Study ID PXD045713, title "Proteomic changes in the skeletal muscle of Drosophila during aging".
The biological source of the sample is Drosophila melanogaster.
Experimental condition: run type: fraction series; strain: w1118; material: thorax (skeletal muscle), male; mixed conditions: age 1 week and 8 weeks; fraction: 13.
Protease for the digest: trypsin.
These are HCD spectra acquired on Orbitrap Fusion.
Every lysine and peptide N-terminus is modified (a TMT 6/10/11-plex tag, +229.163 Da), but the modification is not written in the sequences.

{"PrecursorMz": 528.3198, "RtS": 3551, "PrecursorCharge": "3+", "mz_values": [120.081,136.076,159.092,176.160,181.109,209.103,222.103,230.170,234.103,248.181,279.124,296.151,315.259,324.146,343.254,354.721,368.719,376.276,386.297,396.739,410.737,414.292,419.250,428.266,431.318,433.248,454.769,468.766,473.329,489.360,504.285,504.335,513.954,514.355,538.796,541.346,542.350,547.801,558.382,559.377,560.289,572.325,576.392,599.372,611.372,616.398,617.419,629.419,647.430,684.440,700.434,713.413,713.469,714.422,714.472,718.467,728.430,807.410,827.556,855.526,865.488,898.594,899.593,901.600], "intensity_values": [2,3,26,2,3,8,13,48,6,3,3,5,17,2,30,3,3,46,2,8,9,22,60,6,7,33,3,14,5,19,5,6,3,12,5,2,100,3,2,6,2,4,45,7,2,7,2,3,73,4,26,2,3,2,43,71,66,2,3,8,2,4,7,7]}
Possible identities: {"LAQWHAASLK": 0.55, "LAQWHAASIK": 0.40}
Mass alone cannot separate the I and L versions.
Neutral mass: 1581.938 Da
Peaks accounted for (best match):
159.09,imm. W
181.11,int(HA-CO)
209.10,int(HA)
230.17,whole tag
296.15,int(WH-CO)
315.26,a1+
324.15,int(WH)
343.25,b1+
376.28,y1+
386.30,a2+
414.29,b2+
428.27,y6++
433.25,b5++
468.77,b6++
489.36,y2+
504.29,b7++
514.36,a3+
538.80,b8-H2O++
542.35,b3+
547.80,b8++
558.38,y3-H2O+
576.39,y3+
629.42,y4-H2O+
647.43,y4+
700.43,a4+
718.47,y5+
728.43,b4+
855.53,y6+
865.49,b5+